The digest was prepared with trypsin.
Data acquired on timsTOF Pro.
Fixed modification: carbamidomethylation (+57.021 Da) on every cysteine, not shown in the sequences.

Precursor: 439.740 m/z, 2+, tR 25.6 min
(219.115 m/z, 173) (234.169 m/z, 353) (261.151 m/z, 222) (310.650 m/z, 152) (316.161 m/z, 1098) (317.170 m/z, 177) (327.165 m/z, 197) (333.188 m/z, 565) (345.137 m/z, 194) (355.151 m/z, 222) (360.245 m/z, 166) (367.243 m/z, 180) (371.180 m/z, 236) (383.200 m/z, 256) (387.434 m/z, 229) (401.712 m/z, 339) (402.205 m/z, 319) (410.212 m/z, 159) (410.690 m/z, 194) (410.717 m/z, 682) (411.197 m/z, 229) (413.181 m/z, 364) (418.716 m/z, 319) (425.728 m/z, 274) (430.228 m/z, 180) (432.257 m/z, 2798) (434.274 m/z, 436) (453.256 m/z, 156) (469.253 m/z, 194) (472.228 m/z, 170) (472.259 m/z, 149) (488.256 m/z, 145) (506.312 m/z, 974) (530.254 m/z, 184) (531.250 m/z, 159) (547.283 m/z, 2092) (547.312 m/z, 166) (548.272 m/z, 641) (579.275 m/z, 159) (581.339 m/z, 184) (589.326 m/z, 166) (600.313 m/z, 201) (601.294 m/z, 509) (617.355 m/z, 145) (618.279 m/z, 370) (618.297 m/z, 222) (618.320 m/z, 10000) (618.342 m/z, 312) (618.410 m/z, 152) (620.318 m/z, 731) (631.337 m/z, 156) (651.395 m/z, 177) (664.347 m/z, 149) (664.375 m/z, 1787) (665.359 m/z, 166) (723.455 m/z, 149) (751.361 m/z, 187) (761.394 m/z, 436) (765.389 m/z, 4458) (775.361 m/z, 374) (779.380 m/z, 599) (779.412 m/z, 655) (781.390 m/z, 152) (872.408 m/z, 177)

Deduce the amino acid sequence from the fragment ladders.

Charge 2+ and m/z 439.740 put the neutral mass of the precursor at 877.465 Da.

y ladder as read from the C-terminus, with water plus a proton (19.018) as the base:
y? 333.188: +314.170 = possibly K + W (order not shown)
y? 432.257: +99.069 = V
y? 547.283: +115.026 = D
y? 618.320: +71.037 = A
y? 765.389: +147.069 = F
The last y ion falls 113.08 short of MH+, which corresponds to L/I

These steps get as far as LFADV{314.170}, leaving the gaps open. Read L as L or I.

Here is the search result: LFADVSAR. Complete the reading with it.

Gap 314.170 -> SAR (314.170)
Total: 877.466 Da calculated, 877.465 Da from the precursor.

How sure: 99%
Fragment assignments: {"FA internal": 219.115, "y3-NH3": 316.161, "y3": 333.188, "y7²⁺": 383.200, "y4": 432.257, "y5-NH3": 530.254, "y5": 547.283, "y6-H2O": 600.313, "y6-NH3": 601.294, "y6": 618.320, "y7": 765.389}